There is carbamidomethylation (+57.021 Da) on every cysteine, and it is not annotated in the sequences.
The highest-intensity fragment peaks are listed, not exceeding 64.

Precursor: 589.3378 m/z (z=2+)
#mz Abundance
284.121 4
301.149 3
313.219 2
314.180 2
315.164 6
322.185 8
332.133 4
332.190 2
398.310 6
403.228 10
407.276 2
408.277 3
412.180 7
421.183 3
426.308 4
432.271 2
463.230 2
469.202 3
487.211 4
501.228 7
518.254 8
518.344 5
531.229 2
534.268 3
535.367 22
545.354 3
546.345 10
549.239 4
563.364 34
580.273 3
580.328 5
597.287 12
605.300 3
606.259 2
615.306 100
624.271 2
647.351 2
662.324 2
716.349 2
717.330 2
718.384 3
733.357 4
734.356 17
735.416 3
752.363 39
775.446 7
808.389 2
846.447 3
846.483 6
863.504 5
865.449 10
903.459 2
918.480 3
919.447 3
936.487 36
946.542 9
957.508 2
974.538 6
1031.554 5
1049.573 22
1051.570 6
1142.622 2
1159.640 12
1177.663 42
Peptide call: KLALHPDAQGK (confidence 99%)
Formula: C52H88N16O15
Matched intensity: 81%
Backbone bonds with an ion: 10 of 10
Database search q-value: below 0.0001
Residues the ladder does not order: none
Fragment matches: 332.190 [y(3)] | 403.228 [y(4)] | 518.254 [y(5)] | 615.306 [y(6)] | 752.363 [y(7)] | 865.449 [y(8)] | 936.487 [y(9)] | 1049.573 [y(10)] | 313.219 [b(3)] | 426.308 [b(4)] | 563.364 [b(5)] | 775.446 [b(7)] | 846.483 [b(8)] | 974.538 [b(9)] | 1031.554 [b(10)] | 314.180 [y(3)-H2O] | 315.164 [y(3)-NH3] | 501.228 [y(5)-NH3] | 734.356 [y(7)-H2O] | 918.480 [y(9)-H2O] | 919.447 [y(9)-NH3] | 545.354 [b(5)-H2O] | 546.345 [b(5)-NH3] | 957.508 [b(9)-NH3] | 398.310 [a(4)] | 535.367 [a(5)] | 946.542 [a(9)] | 580.328 [prec-H2O^2+] | 1177.663 [prec] | 284.121 [int PDA] | 322.185 [int ALH] | 412.180 [int PDAQ] | 421.183 [int HPDA] | 463.230 [int LHPD] | 469.202 [int PDAQG]

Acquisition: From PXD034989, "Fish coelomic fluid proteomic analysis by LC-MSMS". The sample was digested using trypsin. The experiment used timsTOF Pro as its mass spectrometer.